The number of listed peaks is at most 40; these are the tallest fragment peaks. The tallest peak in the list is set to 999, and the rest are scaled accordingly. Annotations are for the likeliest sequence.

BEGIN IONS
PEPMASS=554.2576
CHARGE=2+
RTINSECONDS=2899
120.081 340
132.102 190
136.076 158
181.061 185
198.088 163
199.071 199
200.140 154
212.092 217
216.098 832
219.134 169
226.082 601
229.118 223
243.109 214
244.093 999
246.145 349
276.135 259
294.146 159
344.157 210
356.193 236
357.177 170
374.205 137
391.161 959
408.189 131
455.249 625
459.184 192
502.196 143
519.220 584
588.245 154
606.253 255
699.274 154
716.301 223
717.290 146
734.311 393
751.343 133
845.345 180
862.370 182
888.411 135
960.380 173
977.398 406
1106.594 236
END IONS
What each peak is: 120.081 F immonium, 132.102 y1, 216.098 a2, 226.082 b2-H2O, 229.118 y2-NH3, 243.109 internal QN, 244.093 b2, 246.145 y2, 276.135 internal FQ, 344.157 internal QSQ, 356.193 y3-H2O, 357.177 y3-NH3, 374.205 y3, 391.161 b3, 502.196 b4-NH3, 519.220 b4, 588.245 b5-H2O, 606.253 b5, 716.301 b6-H2O, 717.290 b6-NH3, 734.311 b6, 845.345 b7-NH3, 862.370 b7
Sequence: NEFQSQQNI (99%)
Molecular formula: C46H70N14O18
Error: +1.3 ppm
Explained intensity: 69%
Protein's organism: Homo sapiens
Order taken from the database: N1-E2

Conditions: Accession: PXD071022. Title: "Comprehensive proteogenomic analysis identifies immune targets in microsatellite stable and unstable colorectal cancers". Organism: Homo sapiens. The sample: material: primary tumor tissue (large intestine); clinical group: mucinous adenocarcinoma; extract: HLA class I peptides (W6/32 immunoprecipitation). Enzyme: none (no digestion step). Instrument = Orbitrap Ascend.